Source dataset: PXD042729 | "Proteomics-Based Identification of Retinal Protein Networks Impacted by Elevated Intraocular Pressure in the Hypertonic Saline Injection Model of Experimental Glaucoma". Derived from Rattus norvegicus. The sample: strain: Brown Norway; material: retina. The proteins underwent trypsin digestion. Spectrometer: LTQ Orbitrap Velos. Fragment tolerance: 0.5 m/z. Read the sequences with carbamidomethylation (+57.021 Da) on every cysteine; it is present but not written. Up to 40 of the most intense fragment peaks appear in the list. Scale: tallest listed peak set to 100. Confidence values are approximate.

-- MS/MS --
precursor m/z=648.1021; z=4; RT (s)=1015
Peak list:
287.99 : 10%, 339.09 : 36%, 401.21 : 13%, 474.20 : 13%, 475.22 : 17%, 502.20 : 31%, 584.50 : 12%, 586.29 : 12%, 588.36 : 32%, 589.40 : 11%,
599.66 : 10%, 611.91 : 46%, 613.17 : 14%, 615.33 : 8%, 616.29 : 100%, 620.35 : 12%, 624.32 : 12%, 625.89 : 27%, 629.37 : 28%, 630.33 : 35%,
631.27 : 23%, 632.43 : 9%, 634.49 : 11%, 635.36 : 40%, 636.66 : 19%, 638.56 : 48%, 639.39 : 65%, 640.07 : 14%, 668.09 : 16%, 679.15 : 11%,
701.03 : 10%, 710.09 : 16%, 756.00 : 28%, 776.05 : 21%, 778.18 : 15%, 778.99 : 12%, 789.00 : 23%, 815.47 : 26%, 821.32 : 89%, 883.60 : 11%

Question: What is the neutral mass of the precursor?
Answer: In daltons, 2588.379, from (m/z − 1.00728) × 4.

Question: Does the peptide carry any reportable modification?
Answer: No modifications to list.

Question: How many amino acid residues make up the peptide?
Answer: A total of 23 residues.

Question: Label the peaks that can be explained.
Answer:
- b10++, 586.29
- y5, 588.36
- y5 isotope, 589.40
- y17+++, 630.33
- b17+++, 635.36
- y18+++, 679.15
- y13++, 710.09
- y20+++, 756.00
- b14++, 778.18
- y21+++, 789.00
- y22+++, 821.32
- b16++, 883.60

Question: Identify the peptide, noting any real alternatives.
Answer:
1. KPVTEFATCHLAQAPNHVVVSRK, 0.99

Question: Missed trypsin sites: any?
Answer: Missed after R22; count 1.

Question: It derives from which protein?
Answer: Serotransferrin (Tf, P12346), residues 588 to 610; number of other genes with the same peptide: 1.

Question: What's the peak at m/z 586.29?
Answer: m/z 586.29: b10++, the first 10 residues (KPVTEFATCH), charge 2+.